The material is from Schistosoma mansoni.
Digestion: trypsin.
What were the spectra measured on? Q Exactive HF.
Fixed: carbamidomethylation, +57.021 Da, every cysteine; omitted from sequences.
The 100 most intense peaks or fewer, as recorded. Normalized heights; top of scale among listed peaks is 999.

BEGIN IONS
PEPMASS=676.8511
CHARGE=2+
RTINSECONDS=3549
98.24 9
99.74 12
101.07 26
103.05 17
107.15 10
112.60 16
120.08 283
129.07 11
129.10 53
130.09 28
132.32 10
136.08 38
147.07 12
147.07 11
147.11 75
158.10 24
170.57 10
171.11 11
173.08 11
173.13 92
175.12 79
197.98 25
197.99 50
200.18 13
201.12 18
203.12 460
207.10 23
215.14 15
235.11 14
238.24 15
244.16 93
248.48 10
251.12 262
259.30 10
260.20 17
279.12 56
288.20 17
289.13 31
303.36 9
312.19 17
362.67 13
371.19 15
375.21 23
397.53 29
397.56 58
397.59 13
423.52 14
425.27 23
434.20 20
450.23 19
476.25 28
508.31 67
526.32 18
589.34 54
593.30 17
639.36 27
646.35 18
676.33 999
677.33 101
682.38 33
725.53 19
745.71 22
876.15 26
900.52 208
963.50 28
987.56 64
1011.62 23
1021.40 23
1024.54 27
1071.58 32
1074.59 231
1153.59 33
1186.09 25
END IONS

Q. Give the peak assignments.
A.
147.11  y1
244.16  y2
375.21  y3
476.25  y4
589.34  y5
900.52  y8
987.56  y9
1074.59  y10
279.12  b2
129.10  y1-18
130.09  y1-17
251.12  a2
215.14  internal-TL
312.19  internal-PTL
425.27  internal-PTLL
526.32  internal-PTLLT
120.08  F immonium

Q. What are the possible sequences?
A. FMSSPTLLTMPK
Reliability: very high

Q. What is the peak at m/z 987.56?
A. m/z 987.56 is labelled y9, which refers to the last 9 residues (SPTLLTMPK), charge 1+.

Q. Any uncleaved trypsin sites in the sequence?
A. It has none.